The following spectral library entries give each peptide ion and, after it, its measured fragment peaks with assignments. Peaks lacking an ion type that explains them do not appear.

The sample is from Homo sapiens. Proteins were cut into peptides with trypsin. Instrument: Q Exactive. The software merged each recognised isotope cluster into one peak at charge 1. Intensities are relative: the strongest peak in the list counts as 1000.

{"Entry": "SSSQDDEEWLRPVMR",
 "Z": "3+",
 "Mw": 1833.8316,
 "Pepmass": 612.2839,
 "mz_values": [147.0760,157.0604,159.0908,175.0708,175.1186,198.0862,216.0971,244.0917,386.2321,502.2788,641.3566,778.3655,957.5412,1086.5854,1197.6198,1215.6250,1330.6534,1445.6779,1555.7314,1556.7129,1573.7362,1642.7588,1643.7600,1660.7686,1747.8022],
 "intensity_values": [93,38,19,85,49,11,55,51,12,74,12,36,103,105,44,262,311,1000,39,338,257,42,62,785,80],
 "assignment": ["a(2)","b(2)-H2O","imm(W)","b(2)","y(1)","internal SQ-H2O","internal SQ","b(3)-H2O","y(6)++","y(4)","y(5)-NH3","y(12)-H2O++","y(7)","y(8)","y(9)-H2O","y(9)","y(10)","y(11)","y(12)-H2O","y(12)-NH3","y(12)","y(13)-H2O","y(13)-H2O isotope","y(13)","y(14)"]}
Confidence: 99%